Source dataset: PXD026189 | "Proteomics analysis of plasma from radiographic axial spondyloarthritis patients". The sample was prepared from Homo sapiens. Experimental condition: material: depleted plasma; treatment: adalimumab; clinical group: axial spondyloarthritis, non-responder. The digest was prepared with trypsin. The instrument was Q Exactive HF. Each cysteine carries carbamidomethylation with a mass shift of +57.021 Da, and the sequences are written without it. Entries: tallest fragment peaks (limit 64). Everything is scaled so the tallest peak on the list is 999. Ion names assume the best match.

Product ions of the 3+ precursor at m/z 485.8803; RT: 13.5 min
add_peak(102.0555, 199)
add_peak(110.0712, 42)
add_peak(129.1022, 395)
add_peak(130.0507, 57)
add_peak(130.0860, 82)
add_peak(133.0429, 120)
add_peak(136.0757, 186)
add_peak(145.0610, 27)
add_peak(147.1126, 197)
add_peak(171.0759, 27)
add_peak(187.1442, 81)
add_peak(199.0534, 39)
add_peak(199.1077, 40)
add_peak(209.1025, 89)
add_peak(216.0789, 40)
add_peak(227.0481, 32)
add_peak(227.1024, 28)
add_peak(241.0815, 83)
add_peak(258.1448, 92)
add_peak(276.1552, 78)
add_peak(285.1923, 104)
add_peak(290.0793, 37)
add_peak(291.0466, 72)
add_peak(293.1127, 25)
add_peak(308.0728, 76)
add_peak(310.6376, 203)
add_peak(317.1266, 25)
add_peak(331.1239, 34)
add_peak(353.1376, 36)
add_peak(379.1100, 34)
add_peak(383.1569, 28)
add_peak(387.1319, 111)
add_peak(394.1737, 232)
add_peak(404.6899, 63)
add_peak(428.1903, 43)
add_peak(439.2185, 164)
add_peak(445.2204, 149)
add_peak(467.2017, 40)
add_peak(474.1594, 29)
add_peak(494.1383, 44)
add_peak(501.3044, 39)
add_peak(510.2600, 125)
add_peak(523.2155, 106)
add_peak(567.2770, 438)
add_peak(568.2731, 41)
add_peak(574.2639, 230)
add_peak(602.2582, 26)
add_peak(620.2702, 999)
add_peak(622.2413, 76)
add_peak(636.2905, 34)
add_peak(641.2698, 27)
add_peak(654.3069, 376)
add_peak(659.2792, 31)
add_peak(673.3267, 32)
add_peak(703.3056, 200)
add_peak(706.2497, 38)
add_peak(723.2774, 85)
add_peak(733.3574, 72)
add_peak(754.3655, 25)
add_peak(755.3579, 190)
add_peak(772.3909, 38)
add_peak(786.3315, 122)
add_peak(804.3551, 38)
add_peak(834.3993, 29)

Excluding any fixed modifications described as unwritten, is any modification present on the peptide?
Yep: oxidation on M2.

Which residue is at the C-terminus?
Residue: lysine (K).

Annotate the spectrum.
ion	m/z
y1	147.1126
y3	394.1737
y4	523.2155
y5	620.2702
y5(2+)	310.6376
y6	733.3574
y7	834.3993
b2	308.0728
b3	379.1100
b4	494.1383
b5	622.2413
b6	723.2774
y1-H2O	129.1022
y1-NH3	130.0860
y5-H2O	602.2582
b6-CH4SO	659.2792
b6-NH3	706.2497
b6-H2O(2+)	353.1376
a1	133.0429
internal PEC	387.1319
Imm-E	102.0555

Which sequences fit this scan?
CM[Oxidation]ADKTLPECSK 99%

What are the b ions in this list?
b2, b3, b4, b5 and b6.

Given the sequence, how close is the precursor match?
Error in ppm: -0.9 (calculated m/z 485.8807).